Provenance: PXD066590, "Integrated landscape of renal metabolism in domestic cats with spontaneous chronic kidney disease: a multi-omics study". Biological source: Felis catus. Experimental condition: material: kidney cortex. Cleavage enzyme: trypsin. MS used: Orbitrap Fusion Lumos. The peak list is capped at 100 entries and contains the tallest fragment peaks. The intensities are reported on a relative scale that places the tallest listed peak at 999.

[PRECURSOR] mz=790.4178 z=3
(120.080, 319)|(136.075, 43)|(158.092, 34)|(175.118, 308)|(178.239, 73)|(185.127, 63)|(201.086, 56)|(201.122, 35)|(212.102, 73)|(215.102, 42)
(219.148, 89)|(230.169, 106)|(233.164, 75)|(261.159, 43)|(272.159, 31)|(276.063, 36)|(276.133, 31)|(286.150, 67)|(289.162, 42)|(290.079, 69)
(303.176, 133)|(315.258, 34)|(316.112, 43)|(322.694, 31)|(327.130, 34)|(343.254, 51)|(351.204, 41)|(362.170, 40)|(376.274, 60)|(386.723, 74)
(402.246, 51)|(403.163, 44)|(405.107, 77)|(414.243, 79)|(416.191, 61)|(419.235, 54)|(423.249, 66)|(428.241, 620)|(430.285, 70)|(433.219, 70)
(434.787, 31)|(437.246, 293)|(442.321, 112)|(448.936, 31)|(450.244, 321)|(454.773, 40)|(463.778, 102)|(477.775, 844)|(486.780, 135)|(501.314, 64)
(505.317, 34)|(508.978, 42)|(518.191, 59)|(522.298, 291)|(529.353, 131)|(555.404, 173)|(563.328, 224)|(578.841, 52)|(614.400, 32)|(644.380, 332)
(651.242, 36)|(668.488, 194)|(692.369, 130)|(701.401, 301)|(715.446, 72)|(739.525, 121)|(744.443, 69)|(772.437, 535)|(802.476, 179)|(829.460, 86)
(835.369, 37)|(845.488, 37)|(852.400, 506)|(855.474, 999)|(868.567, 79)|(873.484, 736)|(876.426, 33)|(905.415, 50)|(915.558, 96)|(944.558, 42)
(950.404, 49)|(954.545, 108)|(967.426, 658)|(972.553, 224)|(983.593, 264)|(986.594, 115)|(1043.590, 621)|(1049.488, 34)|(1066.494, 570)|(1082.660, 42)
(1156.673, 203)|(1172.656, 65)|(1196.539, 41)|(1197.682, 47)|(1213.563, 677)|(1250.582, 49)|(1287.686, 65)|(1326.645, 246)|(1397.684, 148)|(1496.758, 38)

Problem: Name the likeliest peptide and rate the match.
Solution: [TMT6plex]-LSVDGATVALFVDC[Carbamidomethyl]ELFQR - 99%

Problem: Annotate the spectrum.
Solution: 175.118 (y1) | 303.176 (y2) | 450.244 (y3) | 563.328 (y4) | 692.369 (y5) | 852.400 (y6) | 967.426 (y7) | 1066.494 (y8) | 1213.563 (y9) | 1326.645 (y10) | 1397.684 (y11) | 1496.758 (y12) | 343.254 (b1) | 430.285 (b2) | 529.353 (b3) | 644.380 (b4) | 701.401 (b5) | 772.437 (b6) | 873.484 (b7) | 972.553 (b8) | 1043.590 (b9) | 1156.673 (b10) | 158.092 (y1-NH3) | 286.150 (y2-NH3) | 433.219 (y3-NH3) | 835.369 (y6-NH3) | 950.404 (y7-NH3) | 1196.539 (y9-NH3) | 855.474 (b7-H2O) | 954.545 (b8-H2O) | 315.258 (a1) | 744.443 (a6) | 845.488 (a7) | 944.558 (a8) | 185.127 (internal AL) | 201.122 (internal TV) | 215.102 (internal VD) | 233.164 (internal LF-CO) | 261.159 (internal LF) | 272.159 (internal ATV) | 276.063 (internal DC[Carbamidomethyl]) | 276.133 (internal FQ) | 290.079 (internal C[Carbamidomethyl]E) | 362.170 (internal FVD) | 403.163 (internal C[Carbamidomethyl]EL) | 405.107 (internal DC[Carbamidomethyl]E) | 518.191 (internal DC[Carbamidomethyl]EL) | 120.080 (Imm-F) | 230.169 (cleaved tag)

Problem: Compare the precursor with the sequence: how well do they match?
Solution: The calculated m/z comes out at 790.4173, for an error of +0.7 ppm.